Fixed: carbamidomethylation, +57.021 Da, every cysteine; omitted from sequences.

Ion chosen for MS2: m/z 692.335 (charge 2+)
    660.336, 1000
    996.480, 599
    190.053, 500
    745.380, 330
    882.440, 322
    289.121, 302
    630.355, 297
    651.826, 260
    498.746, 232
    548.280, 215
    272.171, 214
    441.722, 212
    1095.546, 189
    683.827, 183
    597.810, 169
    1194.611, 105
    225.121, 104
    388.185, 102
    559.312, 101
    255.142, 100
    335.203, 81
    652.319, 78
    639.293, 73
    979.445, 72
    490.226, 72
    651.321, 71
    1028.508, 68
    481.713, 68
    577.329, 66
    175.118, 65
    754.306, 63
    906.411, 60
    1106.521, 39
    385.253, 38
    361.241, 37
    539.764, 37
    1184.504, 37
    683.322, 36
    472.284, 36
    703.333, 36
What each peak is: 175.12 is y1 +R, 272.17 is y2 +P, 385.25 is y3 +I, 472.28 is y4 +S, 559.31 is y5 +S, 630.36 is y6 +A, 745.38 is y7 +D, 882.44 is y8 +H, 441.72 is y8^2+, 996.48 is y9 +N, 498.75 is y9^2+, 1095.55 is y10 +V, 548.28 is y10^2+, 1194.61 is y11 +V, 597.81 is y11^2+, 190.05 is b1 +[+42.0106]-M[+15.9949], 289.12 is b2 +V, 388.19 is b3 +V, 639.29 is b5 +NH, 754.31 is b6 +D, 255.14 is y2-NH3, 979.45 is y9-NH3, 490.23 is y9-NH3^2+, 539.76 is y10-NH3^2+, 225.12 is b2-CH4SO, 660.34 is precursor-CH4SO^2+, 683.32 is precursor-H2O^2+, 683.83 is precursor-NH3^2+
Sequence: [+42.0106]-M[+15.9949]VVNHDASSIPR - 0.99
Elemental formula: C57H94N18O20S; Share of listed intensity explained: 87%; Backbone bonds with an ion: 11 of 11; Protein: RNA cytosine C(5)-methyltransferase NSUN2 (NSUN2, Q08J23); Precursor neutral mass: 1382.655 Da; Residues the ladder does not order: none

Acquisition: Organism: Homo sapiens. Fragmentation = HCD.